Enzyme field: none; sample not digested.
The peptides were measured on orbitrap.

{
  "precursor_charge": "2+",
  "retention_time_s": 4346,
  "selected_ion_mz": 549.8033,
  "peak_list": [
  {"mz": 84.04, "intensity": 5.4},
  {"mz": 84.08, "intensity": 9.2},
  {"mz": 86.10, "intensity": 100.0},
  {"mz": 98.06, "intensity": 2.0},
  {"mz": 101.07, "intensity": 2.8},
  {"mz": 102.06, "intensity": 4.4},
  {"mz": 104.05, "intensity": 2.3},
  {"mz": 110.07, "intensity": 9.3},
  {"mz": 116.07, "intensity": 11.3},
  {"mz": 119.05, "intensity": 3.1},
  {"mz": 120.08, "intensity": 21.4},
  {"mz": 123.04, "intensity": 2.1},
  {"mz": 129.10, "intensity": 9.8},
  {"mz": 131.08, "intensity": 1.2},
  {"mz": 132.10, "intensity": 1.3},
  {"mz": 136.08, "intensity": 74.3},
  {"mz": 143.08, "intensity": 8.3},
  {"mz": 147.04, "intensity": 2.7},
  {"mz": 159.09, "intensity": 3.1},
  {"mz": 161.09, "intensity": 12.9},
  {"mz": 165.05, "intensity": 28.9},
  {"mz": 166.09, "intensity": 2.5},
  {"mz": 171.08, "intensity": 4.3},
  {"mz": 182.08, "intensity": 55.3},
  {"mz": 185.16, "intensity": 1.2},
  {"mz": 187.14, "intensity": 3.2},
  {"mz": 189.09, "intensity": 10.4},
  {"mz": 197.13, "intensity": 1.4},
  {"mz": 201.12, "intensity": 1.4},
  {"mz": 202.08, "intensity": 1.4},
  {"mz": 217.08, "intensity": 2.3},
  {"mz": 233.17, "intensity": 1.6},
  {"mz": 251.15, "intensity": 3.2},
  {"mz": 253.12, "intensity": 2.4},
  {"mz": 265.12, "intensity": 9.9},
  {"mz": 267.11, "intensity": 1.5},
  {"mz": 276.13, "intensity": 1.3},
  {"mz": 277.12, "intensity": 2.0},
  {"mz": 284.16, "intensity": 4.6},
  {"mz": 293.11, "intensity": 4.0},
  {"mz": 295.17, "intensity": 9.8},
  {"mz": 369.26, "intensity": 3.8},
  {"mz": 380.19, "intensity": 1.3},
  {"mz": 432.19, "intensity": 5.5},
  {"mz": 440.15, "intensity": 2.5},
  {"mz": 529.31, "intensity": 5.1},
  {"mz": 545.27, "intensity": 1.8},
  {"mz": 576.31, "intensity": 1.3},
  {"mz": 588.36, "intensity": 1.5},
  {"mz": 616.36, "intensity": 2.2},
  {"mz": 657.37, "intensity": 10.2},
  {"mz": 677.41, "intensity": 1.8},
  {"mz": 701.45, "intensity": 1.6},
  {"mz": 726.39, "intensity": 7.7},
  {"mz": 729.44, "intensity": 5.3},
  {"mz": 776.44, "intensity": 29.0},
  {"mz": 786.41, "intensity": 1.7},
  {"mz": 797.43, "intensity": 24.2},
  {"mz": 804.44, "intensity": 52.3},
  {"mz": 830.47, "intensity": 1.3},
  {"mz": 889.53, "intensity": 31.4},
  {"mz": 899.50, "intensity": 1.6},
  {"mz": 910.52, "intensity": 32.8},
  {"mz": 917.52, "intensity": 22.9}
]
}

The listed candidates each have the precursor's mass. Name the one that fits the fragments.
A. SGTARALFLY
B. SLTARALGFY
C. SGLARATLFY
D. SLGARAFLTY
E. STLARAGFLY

Option: E; peptide: STLARAGFLY.

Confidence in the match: 99%
Fragment matches: 86.10 = L/I immonium, 136.08 = Y immonium, 182.08 = y1, 804.44 = b8, 910.52 = y8, 889.53 = a9, 776.44 = a8, 797.43 = y7, 917.52 = b9, 120.08 = F immonium, 161.09 = a2, 189.09 = b2, 657.37 = b7, 295.17 = y2, 726.39 = y6, 529.31 = b5, 284.16 = b3-H2O, 171.08 = b2-H2O, 276.13 = internal AGF